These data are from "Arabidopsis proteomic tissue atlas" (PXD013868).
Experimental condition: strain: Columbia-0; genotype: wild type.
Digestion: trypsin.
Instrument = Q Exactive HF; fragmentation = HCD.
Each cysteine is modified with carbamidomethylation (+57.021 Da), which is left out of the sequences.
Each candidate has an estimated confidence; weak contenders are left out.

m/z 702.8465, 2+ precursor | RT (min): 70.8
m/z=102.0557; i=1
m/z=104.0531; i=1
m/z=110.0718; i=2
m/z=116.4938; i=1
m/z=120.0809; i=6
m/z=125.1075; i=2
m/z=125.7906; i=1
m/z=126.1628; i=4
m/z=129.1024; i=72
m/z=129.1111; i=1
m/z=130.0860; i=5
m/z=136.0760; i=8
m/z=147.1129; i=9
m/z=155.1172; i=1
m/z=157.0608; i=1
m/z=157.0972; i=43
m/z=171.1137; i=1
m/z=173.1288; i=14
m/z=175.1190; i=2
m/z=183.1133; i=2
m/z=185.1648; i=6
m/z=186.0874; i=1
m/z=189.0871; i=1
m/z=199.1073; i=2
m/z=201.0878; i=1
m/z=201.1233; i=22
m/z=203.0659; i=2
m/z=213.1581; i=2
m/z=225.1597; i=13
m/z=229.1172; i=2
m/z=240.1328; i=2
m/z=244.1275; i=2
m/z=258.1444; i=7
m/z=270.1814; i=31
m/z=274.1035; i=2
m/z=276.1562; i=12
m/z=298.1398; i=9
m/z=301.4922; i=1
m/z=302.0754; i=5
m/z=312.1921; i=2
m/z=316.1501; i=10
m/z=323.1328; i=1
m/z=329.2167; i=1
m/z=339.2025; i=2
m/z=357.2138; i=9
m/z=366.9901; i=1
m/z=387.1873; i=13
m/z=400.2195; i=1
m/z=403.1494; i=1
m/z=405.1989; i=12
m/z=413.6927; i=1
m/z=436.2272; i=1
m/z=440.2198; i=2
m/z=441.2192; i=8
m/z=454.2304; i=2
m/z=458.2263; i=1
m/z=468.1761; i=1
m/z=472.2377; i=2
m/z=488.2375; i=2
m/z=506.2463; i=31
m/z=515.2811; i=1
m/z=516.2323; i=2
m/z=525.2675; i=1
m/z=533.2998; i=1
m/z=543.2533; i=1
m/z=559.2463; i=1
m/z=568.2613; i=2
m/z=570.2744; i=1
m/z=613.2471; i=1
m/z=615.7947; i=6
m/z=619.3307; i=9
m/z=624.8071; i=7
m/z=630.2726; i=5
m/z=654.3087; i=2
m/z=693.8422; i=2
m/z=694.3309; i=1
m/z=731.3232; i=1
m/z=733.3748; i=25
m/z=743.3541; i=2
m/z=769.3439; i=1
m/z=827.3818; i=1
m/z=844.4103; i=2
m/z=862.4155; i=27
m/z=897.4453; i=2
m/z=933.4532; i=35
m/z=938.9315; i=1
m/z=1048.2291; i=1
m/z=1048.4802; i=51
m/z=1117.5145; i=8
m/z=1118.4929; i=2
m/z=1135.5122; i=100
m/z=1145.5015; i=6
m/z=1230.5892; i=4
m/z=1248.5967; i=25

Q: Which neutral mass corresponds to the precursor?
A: Using (m/z − 1.00728) × 2, the mass is 1403.678 Da.

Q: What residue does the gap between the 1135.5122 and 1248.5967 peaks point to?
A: Delta = 113.0845; match: leucine or isoleucine (L/I) (residue mass 113.0841).

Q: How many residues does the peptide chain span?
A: A total of 13 residues.

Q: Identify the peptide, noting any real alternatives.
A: GVLSDAENLTEEK, 0.99

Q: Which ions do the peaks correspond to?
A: y10 at 1135.5122; a2 at 129.1024; y9 at 1048.4802; b2 at 157.0972; y8 at 933.4532; b3 at 270.1814; y4 at 506.2463; y7 at 862.4155; y6 at 733.3748; y11 at 1248.5967; int. LS at 201.1233; int. LS-CO at 173.1288; y3-H2O at 387.1873; y2 at 276.1562; y3 at 405.1989; int. LSD at 316.1501; b4 at 357.2138; y5 at 619.3307; int. LSD-H2O at 298.1398; y1 at 147.1129; y11^2+ at 624.8071; y2-H2O at 258.1444; int. VL-CO at 185.1648; y11-H2O^2+ at 615.7947; y1-NH3 at 130.0860; y11-H2O at 1230.5892; int. SDA at 274.1035; int. SD at 203.0659; parent-H2O^2+ at 693.8422; b5-H2O at 454.2304; y10-NH3 at 1118.4929; y4-H2O at 488.2375; b4-H2O at 339.2025; int. LS-H2O at 183.1133; b5 at 472.2377; int. VL at 213.1581; y9-NH3^2+ at 516.2323; y7-H2O at 844.4103; y10^2+ at 568.2613; b7-H2O at 654.3087; b8-NH3 at 769.3439; parent-NH3^2+ at 694.3309; y8-H2O^2+ at 458.2263; int. SDAE at 403.1494; a4 at 329.2167; imm E at 102.0557; int. AE at 201.0878; b6-H2O at 525.2675

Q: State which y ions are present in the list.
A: y1, y2, y3, y4, y5, y6, y7, y8, y9, y10 and y11.

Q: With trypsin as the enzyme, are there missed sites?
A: Missed sites: 0.